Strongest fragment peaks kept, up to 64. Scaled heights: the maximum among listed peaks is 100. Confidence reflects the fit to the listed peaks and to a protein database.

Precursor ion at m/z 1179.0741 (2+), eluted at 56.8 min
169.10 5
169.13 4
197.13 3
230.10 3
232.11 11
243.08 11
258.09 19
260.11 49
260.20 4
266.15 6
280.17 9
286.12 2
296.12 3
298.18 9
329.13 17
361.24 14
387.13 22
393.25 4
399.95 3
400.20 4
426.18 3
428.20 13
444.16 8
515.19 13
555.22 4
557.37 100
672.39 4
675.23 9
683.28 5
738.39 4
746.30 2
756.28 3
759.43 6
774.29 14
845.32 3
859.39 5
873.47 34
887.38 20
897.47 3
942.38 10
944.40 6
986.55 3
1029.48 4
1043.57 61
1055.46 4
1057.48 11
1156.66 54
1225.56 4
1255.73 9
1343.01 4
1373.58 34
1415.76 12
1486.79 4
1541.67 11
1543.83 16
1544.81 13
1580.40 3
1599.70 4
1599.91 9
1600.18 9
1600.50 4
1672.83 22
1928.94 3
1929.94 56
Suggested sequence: VC[Carbamidomethyl]PAPC[Carbamidomethyl]EGAC[Carbamidomethyl]VLGINSDPVTIK
Certainty: almost certain
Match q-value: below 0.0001
Order not shown by the fragments: V1-C2, P3-A4, P5-E7, P18-V19, I21-K22
Identified fragments:
- 260.20: y2
- 361.24: y3
- 557.37: y5
- 672.39: y6
- 759.43: y7
- 873.47: y8
- 986.55: y9
- 1043.57: y10
- 1156.66: y11
- 1255.73: y12
- 1415.76: y13
- 1486.79: y14
- 1543.83: y15
- 1929.94: y18
- 260.11: b2
- 428.20: b4
- 942.38: b9
- 232.11: a2
- 400.20: a4
- 169.10: int. PA
- 169.13: int. PV-CO
- 197.13: int. PV
- 230.10: int. C[Carbamidomethyl]P-CO
- 258.09: int. C[Carbamidomethyl]P
- 266.15: int. PAP
- 280.17: int. PVT-H2O
- 298.18: int. PVT
- 329.13: int. C[Carbamidomethyl]PA
- 387.13: int. PC[Carbamidomethyl]E
- 426.18: int. C[Carbamidomethyl]PAP
- 444.16: int. PC[Carbamidomethyl]EG
- 515.19: int. PC[Carbamidomethyl]EGA
- 555.22: int. PAPC[Carbamidomethyl]E
- 675.23: int. PC[Carbamidomethyl]EGAC[Carbamidomethyl]

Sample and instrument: The sample was obtained from Schistosoma mansoni. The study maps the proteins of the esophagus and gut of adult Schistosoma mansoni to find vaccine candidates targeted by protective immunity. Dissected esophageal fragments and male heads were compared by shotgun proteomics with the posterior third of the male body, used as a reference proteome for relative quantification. Sample details: material: esophageal fragment; time: adult, 45 days after mouse infection. enzyme=trypsin.